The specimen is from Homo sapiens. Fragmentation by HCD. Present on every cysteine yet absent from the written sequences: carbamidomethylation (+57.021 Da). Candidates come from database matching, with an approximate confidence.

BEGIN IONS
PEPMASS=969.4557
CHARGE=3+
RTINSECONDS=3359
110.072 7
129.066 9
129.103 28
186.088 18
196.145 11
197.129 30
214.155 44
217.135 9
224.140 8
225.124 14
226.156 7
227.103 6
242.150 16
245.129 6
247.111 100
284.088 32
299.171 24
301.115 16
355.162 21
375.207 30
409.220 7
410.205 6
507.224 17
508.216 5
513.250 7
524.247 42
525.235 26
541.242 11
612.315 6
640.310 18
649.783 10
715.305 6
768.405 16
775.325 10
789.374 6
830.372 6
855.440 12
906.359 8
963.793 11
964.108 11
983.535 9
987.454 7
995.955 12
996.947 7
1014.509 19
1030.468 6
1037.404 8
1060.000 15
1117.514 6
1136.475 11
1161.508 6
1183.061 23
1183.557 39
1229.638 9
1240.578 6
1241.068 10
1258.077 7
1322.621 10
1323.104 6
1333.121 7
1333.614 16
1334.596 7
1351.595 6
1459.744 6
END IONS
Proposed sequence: QLGQDPFFDMHMMVSKPEQWVKPM
Certainty: highly likely
Modified residues: none | Molecular formula: C131H196N32O35S4 | Calculated monoisotopic mass: 2905.3424 Da | Error: +1.0 ppm | Residues whose order the peaks leave open: Q1-L2, P6-F8, D9-M12, M13-V14, S15-K16, P17-V21, P23-M24
Matched peaks: 247.111 -> y2 | 375.207 -> y3 | 1014.509 -> y8 | 1229.638 -> y10 | 1459.744 -> y12 | 987.454 -> y16(2+) | 1183.061 -> y19(2+) | 1240.578 -> y20(2+) | 1333.121 -> y22(2+) | 242.150 -> b2 | 299.171 -> b3 | 224.140 -> b2-H2O | 225.124 -> b2-NH3 | 409.220 -> b4-H2O | 410.205 -> b4-NH3 | 524.247 -> b5-H2O | 525.235 -> b5-NH3 | 1030.468 -> b9-H2O | 1161.508 -> b10-H2O | 649.783 -> b11-H2O(2+) | 715.305 -> b12-H2O(2+) | 1258.077 -> b21-NH3(2+) | 214.155 -> a2 | 186.088 -> int GQ | 217.135 -> int PF-CO | 226.156 -> int KP | 227.103 -> int PE | 245.129 -> int PF | 301.115 -> int GQD | 355.162 -> int PEQ | 507.224 -> int DPFF | 541.242 -> int PEQW | 640.310 -> int PEQWV | 768.405 -> int PEQWVK | 775.325 -> int PFFDMH | 110.072 -> imm(H) | 1183.557 -> y19(2+) M+1 | 1333.614 -> y22(2+) M+1